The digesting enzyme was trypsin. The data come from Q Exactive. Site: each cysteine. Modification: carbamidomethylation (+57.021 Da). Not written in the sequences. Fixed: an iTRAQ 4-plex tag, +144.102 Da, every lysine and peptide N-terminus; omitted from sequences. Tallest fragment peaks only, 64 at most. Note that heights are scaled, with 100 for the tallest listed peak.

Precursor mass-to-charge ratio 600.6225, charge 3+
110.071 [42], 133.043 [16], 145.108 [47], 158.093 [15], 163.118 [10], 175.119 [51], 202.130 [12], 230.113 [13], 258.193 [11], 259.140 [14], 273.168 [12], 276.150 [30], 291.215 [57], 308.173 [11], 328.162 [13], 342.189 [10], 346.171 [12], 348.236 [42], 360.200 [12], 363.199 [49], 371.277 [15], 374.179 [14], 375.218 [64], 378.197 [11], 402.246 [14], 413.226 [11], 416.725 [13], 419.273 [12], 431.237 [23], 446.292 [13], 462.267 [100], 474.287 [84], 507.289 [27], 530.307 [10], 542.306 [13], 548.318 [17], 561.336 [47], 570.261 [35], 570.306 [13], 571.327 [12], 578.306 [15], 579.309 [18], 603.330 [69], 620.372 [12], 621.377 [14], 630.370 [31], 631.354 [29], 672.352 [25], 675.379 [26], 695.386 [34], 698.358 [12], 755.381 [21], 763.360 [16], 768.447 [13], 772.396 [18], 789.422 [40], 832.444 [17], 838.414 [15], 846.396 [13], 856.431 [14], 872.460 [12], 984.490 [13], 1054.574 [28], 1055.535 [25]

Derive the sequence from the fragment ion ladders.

Neutral mass 1798.846 Da (precursor m/z 600.6225, 3+).

y series (read from the C-terminus; start 19.018, water plus a proton):
y1 175.119: +156.101 = R
y3 363.199: +188.080 = a gap, perhaps G + M, or S + T
y4 462.267: +99.068 = V
y5 561.336: +99.069 = V
y6 675.379: +114.043 = N
y7 789.422: +114.043 = N
Gap from the last y ion to MH+: 1010.43 = an unread stretch

Start at 1.007 (a proton) and follow the b series from the N-terminus:
b1 276.150: +275.143 = M with the terminal +144.10
b2 375.218: +99.068 = V
b3 474.287: +99.069 = V
b4 603.330: +129.043 = E
b5 763.360: +160.030 = C(+57.02)

b 763.360 plus y 789.422 differs from the neutral mass plus two protons by 248.08 = a gap, perhaps M(+15.99) + T

Reading, N- to C-terminus: MVVEC{248.08}NNVV{188.080}R (unresolved stretches are given as masses).

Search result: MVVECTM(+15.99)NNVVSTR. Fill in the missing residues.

248.08: TM(+15.99), 248.083 by calculation
188.080: ST, 188.080 by calculation
Peptide mass: 1798.850 Da (calculated).

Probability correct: 99%
Fragment annotation:
m/z 133.043: C(cam) immonium
m/z 145.108: cleaved tag
m/z 158.093: y1-17
m/z 175.119: y1
m/z 259.140: y2-17
m/z 276.150: b1
m/z 328.162: internal NNV
m/z 346.171: y3-17
m/z 363.199: y3
m/z 375.218: b2
m/z 446.292: a3
m/z 462.267: y4
m/z 474.287: b3
m/z 561.336: y5
m/z 603.330: b4
m/z 675.379: y6
m/z 763.360: b5
m/z 772.396: y7-17
m/z 789.422: y7
m/z 846.396: b6-18
m/z 872.460: y8-64